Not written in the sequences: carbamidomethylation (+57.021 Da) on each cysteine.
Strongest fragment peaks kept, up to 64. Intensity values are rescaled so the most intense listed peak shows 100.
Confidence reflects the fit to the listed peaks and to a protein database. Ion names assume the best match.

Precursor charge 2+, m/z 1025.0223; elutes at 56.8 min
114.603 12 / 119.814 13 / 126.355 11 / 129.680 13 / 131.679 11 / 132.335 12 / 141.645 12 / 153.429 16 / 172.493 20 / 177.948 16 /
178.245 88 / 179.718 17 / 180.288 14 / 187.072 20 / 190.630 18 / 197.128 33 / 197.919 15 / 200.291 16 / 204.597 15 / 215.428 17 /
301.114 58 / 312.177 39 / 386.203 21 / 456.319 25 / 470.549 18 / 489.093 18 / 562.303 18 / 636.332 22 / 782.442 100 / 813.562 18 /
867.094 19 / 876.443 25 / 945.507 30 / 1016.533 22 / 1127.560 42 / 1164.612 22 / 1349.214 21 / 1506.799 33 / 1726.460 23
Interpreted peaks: 456.32 [y4], 782.44 [y7], 945.51 [y8], 1016.53 [y9], 1506.80 [y13], 187.07 [b2], 301.11 [b3], 562.30 [PVFFA internal], 636.33 [PDNPVL internal]
Possible identities:
  DANIEPVFFAYPDNPVLK (strong, 90%)
Mods: none | Elemental formula: C97H141N21O28 | Calculated monoisotopic mass: 2048.0255 Da | Precursor error: +2.2 ppm | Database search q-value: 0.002 | Cleavage: one end was not made by the enzyme

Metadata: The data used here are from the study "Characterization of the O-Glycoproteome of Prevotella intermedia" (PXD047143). organism=Prevotella intermedia ATCC 25611 = DSM 20706. Conditions of this sample: strain: ATCC 25611. Proteins were proteolysed with trypsin. Run on Orbitrap Fusion Lumos.